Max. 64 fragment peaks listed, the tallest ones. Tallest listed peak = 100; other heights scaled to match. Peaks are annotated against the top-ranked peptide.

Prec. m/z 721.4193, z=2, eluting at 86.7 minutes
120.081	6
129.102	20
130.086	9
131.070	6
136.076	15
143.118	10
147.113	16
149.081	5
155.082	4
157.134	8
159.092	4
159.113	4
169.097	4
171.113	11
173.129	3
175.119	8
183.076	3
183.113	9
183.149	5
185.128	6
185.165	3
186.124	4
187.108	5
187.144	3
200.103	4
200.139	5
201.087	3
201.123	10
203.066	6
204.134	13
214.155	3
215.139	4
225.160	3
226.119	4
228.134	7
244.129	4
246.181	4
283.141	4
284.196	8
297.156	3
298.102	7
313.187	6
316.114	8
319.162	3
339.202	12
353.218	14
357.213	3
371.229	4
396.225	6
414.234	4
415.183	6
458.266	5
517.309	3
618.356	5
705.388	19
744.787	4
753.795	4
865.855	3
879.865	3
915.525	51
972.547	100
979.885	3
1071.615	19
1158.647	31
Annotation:
175.119 y1 +R
517.309 y5
618.356 y6 +T
705.388 y7 +S
915.525 y9 +PI
458.266 y9²⁺
972.547 y10 +G
1071.615 y11 +V
1158.647 y12 +S
171.113 b2 +GL
284.196 b3 +I
371.229 b4 +S
353.218 b4-H2O
143.118 a2
155.082 GP internal
157.134 AI-CO internal
159.113 SV-CO internal
169.097 SV-H2O internal
173.129 IS-CO internal
183.113 IS-H2O internal
185.128 AI internal
187.108 SV internal
201.123 IS internal
226.119 SVG-H2O internal
244.129 SVG internal
357.213 ISVG internal
Likeliest peptide: GLISVGPISTTGAIR (99%)
Monoisotopic mass: 1440.8300 Da
Backbone bonds with an ion: 9 of 14
Observed mass: 1440.824 Da
Peptide ends: one end was not made by the enzyme
Order not shown by the fragments: G1-L2, P7-I8, T11-I14

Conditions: The sample under study is from Marchantia polymorpha. Cleavage enzyme: trypsin. Recorded with HCD fragmentation (instrument: Orbitrap Exploris 480).